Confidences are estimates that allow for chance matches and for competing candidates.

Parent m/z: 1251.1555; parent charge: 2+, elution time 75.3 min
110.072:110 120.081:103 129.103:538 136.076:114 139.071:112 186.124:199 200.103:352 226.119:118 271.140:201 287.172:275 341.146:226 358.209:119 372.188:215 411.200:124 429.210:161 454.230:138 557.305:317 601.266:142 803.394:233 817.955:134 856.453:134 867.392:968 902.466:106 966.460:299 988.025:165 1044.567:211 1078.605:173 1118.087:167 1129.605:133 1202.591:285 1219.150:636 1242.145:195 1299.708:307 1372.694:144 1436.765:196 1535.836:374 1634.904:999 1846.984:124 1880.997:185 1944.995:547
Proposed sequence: AQATGKPAQYIAVHVVPDQLM(ox)TF
Est. probability: 0.99
Alternatives: none close
Calculated monoisotopic mass: 2500.2784 Da; Error: +7.2 ppm; Bond coverage: 14 of 22; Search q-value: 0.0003; Organism: Mus musculus; Observed mass: 2500.296 Da; Stretches of unproven order: A1-Q2, P7-I11, A12-V13, P17-D18, T22-F23
Fragment matches:
867.392 y7+
966.460 y8+
1202.591 y10+
1372.694 y12+
1944.995 y17+
200.103 b2+
271.140 b3+
372.188 b4+
429.210 b5+
557.305 b6+
1129.605 b11+
1299.708 b13+
1436.765 b14+
1535.836 b15+
1634.904 b16+
817.955 b16++
1846.984 b18+
988.025 b19++
1044.567 b20++
1118.087 b21++
803.394 y7-CH4SO+
902.466 y8-CH4SO+
1880.997 y17-CH4SO+
411.200 b5-H2O+
1219.150 parent-CH4SO++
1242.145 parent-H2O++
186.124 internal GK
287.172 internal TGK
341.146 internal PDQ
358.209 internal ATGK
454.230 internal PDQL
601.266 internal PDQLM(ox)
110.072 imm H
120.081 imm F
136.076 imm Y

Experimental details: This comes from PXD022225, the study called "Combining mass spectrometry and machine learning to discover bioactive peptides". Taxonomy: Mus musculus. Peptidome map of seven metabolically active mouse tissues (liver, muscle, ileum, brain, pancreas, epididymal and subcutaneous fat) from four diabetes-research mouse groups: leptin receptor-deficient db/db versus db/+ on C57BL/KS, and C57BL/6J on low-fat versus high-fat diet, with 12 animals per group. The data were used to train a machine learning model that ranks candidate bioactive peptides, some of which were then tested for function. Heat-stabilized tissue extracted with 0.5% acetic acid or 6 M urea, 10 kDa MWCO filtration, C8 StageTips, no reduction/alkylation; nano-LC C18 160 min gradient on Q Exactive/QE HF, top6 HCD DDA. Experimental condition: material: brain; strain: C57BL/KS; genotype: Lepr db/+; health: lean control; time: age 15 weeks. Keep in mind that nobody digested this sample with a protease before measuring it. Fragmentation technique: HCD.